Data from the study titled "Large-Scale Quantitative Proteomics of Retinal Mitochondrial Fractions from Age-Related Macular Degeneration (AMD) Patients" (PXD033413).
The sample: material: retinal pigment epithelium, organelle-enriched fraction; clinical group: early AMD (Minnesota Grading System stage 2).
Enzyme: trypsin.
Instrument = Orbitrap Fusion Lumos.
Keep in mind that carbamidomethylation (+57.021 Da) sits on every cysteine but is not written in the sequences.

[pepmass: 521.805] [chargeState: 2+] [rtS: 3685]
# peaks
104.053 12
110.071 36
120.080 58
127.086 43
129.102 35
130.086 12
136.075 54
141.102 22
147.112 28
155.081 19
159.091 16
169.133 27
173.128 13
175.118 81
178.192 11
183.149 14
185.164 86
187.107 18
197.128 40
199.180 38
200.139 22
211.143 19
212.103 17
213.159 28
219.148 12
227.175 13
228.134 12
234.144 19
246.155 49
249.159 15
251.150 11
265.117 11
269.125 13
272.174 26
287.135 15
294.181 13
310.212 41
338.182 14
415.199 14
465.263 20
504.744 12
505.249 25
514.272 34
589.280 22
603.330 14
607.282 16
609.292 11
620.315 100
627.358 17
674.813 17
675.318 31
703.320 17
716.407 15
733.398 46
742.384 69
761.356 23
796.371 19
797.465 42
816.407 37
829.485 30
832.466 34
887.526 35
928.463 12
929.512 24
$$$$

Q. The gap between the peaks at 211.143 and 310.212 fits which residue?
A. Peak-to-peak difference 99.069; matches valine (V), residue mass 99.068.

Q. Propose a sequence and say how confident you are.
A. IPVLPYGQR
ID confidence: 0.98
Other possibilities: n/a

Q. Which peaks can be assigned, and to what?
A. 136.075 Imm-Y, 175.118 y1, 183.149 a2, 211.143 b2, 310.212 b3, 465.263 y8++, 505.249 y4-H2O, 620.315 y5, 733.398 y6, 832.466 y7, 929.512 y8